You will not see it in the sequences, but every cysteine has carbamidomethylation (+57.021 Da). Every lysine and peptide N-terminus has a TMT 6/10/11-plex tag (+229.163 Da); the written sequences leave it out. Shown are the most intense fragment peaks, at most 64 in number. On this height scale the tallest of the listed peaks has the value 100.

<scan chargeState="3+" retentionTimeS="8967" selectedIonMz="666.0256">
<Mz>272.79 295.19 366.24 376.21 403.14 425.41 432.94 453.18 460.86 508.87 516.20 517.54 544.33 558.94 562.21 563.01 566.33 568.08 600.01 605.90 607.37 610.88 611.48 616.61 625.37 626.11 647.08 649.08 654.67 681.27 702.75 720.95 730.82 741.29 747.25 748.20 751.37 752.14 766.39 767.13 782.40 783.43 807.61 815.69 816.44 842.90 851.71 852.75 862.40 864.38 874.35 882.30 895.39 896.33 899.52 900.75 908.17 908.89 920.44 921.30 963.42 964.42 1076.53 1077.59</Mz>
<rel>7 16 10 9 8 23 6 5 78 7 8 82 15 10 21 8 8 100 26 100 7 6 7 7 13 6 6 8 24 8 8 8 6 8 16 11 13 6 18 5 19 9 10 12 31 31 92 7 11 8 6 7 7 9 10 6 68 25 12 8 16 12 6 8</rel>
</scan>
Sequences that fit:
- TYLNQALTDPNAVALY (high, 90%)
Formula: C88[13C]4H143N20[15N]O28
Monoisotopic mass: 1995.0516 Da
Error: +1.7 ppm
Bond coverage: 10 of 15
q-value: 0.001
From protein: Tenascin (PAPYR_951, A0ABQ8UT77)
Organism: Paratrimastix pyriformis
Peptide ends: one end was not made by the enzyme
Residues the ladder does not order: T1-L3, N4-A6, P10-N11
Fragment ions:
  568.08 b8++
  851.71 b14++
  517.54 b7++
  460.86 b6++
  908.17 b15++
  766.39 b12++
  963.42 y9
  747.25 y7
  295.19 y2
  625.37 b9++
  964.42 y9 iso1
  920.44 b6
  862.40 y8
  558.94 b8-H2O++
  366.24 y3
  921.30 b6 iso1
  607.37 b3
  1076.53 y10
  730.82 b11++

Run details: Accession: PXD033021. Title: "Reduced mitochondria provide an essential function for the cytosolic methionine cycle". Species: Paratrimastix pyriformis. Sample details: material: cells; tmt channels: differential centrifugation subcellular fractions (LOPIT). Digest: trypsin. Fragmentation: CID; instrument: Orbitrap Fusion. Fragments were measured at unit resolution, so match them within 0.5 m/z.